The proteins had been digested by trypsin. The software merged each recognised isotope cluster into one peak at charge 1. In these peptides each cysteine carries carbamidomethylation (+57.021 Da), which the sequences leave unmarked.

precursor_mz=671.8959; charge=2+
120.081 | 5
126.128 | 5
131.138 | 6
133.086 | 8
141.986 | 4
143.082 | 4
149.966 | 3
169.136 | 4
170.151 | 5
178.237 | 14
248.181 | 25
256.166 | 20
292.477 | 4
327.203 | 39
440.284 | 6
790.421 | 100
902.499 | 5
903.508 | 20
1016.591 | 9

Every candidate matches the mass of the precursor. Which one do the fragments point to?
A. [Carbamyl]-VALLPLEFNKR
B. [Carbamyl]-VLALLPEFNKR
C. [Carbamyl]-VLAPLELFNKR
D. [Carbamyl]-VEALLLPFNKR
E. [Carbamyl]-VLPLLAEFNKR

B, which is [Carbamyl]-VLALLPEFNKR. Counting the matched b and y ions gives 5 for A, 7 for B, 4 for C, 1 for D and 2 for E.

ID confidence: very likely
Ions assigned: 790.421 is y6; 903.508 is y7; 1016.591 is y8; 143.082 is b1; 256.166 is b2; 327.203 is b3; 440.284 is b4; 120.081 is imm(F)